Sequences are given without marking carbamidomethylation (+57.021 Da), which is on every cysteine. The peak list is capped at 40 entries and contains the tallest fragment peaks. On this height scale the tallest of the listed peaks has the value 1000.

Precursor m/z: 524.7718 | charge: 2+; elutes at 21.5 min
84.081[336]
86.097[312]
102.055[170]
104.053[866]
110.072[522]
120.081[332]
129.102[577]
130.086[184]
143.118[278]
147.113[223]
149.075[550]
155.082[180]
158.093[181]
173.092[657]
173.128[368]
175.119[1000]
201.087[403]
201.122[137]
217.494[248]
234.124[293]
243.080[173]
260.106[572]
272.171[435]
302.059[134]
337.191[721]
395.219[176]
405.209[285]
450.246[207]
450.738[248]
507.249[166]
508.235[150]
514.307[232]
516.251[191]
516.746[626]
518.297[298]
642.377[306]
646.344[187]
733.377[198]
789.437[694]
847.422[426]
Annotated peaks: Imm-K-NH3 = 84.081; Imm-M = 104.053; Imm-F = 120.081; y1-NH3 = 158.093; y1 = 175.119; b2-NH3 = 243.080; b2 = 260.106; y2 = 272.171; y6++ = 395.219; y7-NH3++ = 450.738; y4 = 514.307; y6 = 789.437
Leading candidate: MQFQNKPR - very strong
Calculated mass: 1047.5284 Da; Intensity explained: 37%; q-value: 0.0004; From protein: Unconventional myosin-VIIb (Myo7b, Q99MZ6); Location: 714-721; Precursor neutral mass: 1047.529 Da; Order not shown by the fragments: M1-Q2, F3-Q4, N5-K6

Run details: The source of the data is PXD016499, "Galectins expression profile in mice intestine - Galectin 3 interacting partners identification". The analysed material came from Mus musculus. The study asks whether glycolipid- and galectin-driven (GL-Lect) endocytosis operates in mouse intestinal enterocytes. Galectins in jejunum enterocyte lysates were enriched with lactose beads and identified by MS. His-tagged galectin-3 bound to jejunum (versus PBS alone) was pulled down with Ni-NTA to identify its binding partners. Experimental condition: strain: C57BL/6; material: jejunum enterocytes. Proteins were proteolysed with trypsin. The fragments were produced by HCD.